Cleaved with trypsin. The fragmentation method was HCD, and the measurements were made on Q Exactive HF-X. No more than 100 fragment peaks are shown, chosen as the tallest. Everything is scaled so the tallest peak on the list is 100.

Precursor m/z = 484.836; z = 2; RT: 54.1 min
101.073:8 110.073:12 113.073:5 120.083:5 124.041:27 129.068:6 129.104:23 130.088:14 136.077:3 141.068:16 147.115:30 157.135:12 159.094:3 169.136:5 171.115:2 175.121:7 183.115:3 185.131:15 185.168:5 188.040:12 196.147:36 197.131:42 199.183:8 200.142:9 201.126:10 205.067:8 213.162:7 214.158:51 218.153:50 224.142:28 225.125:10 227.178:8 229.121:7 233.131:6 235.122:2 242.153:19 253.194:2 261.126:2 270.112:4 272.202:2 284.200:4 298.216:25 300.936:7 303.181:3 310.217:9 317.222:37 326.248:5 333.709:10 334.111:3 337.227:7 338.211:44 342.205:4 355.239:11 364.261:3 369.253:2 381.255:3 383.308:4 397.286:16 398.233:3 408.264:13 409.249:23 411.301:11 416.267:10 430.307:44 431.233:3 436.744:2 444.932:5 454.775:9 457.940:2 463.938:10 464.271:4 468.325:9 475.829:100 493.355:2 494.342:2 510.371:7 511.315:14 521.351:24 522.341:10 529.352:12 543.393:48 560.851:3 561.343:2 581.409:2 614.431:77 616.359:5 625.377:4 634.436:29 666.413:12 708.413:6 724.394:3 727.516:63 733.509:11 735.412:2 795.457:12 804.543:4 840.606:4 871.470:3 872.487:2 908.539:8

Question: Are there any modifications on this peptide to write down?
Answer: No, nothing to report.

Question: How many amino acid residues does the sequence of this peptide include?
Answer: It has 9 residues.

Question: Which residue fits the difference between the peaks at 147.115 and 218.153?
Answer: Here the gap is 71.038, a match for alanine (A) with its residue mass of 71.037.

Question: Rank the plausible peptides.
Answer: QLLAIIVAK
Reliability: 0.99
Close rivals: nothing close

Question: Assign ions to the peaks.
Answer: a1 (101.07); y1-H2O (129.10); y1-NH3 (130.09); y1 (147.12); internal LA-CO (157.14); internal VA (171.12); internal LA (185.13); internal IV-CO (185.17); internal LL-CO (199.18); y2-H2O (200.14); y2-NH3 (201.13); internal IV (213.16); a2 (214.16); y2 (218.15); b2-H2O (224.14); b2-NH3 (225.13); internal LL (227.18); b2 (242.15); y5²⁺ (272.20); internal IVA (284.20); internal LLA (298.22); y3 (317.22); internal IIV (326.25); b3-H2O (337.23); b3-NH3 (338.21); b3 (355.24); y7²⁺ (364.26); internal AIIV (397.29); b4-H2O (408.26); b4-NH3 (409.25); internal LLAI (411.30); y4 (430.31); precursor-H2O²⁺ (475.83); b5-H2O (521.35); y5 (543.39); y6 (614.43); b6-H2O (634.44); y7 (727.52); b7-H2O (733.51); b8-H2O (804.54); y8 (840.61)

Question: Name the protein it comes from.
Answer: D-alanine--D-alanyl carrier protein ligase (dltA, A0AB35FYS0, Leuconostoc gelidum), residues 444 to 452; number of other genes with the same peptide: 1.

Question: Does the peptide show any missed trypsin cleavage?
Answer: No site was missed.

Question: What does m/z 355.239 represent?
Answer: For m/z 355.239, the assignment is b3: the first 3 residues (QLL), charge 1+.

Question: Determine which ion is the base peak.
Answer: The ion at m/z 475.829 is precursor-H2O²⁺, corresponding to the whole peptide after loss of water.